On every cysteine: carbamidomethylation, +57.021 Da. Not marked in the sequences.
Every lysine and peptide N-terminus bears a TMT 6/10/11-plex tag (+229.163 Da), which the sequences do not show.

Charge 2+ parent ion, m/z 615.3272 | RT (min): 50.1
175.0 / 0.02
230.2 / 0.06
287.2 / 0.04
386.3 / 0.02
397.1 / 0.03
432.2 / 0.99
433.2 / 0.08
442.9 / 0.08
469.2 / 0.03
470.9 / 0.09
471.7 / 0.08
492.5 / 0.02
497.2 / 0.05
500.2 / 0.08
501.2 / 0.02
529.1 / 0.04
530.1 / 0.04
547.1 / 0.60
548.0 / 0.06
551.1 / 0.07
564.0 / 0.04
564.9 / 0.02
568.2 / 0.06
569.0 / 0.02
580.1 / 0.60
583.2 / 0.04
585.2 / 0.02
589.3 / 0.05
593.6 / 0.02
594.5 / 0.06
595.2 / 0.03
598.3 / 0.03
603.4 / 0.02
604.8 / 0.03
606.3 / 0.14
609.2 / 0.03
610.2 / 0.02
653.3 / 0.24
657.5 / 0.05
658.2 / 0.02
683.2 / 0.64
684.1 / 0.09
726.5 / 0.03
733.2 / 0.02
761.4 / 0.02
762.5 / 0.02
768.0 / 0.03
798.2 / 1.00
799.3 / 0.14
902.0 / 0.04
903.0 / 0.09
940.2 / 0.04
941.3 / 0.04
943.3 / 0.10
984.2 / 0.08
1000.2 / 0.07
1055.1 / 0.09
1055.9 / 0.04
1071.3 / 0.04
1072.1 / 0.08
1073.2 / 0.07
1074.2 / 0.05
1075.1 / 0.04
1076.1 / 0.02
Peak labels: {"b6": 798.2, "y3": 432.2, "b5": 683.2, "y4": 547.1, "b6 isotope": 799.3, "parent-H2O^2": 606.3, "y8": 943.3, "b8": 1055.1, "b5 isotope": 684.1, "y3 isotope": 433.2, "b7": 984.2, "y4 isotope": 548.0, "b4": 568.2, "b3": 497.2, "b1": 287.2, "y4-H2O": 529.1, "b8 isotope": 1055.9, "a3": 469.2, "y6": 733.2, "y1": 175.0}
Putative peptide: GPLADDWAR
ID confidence: confident, 99%
Modified residues: only the fixed ones
Molecular formula: C52[13C]4H85N14[15N]O16
Precursor error: -0.4 ppm
Explained intensity: 62%
Backbone bonds with an ion: 7 of 8
Source protein: Membrane-associated phosphatidylinositol transfer protein 1 (Pitpnm1, O35954)
Residues: 170-178
Precursor neutral mass: 1228.640 Da

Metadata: Species sampled: Mus musculus. Proteins were cut into peptides with trypsin. The fragmentation method was CID. Low-resolution MS/MS; allow 0.5 m/z on fragment masses.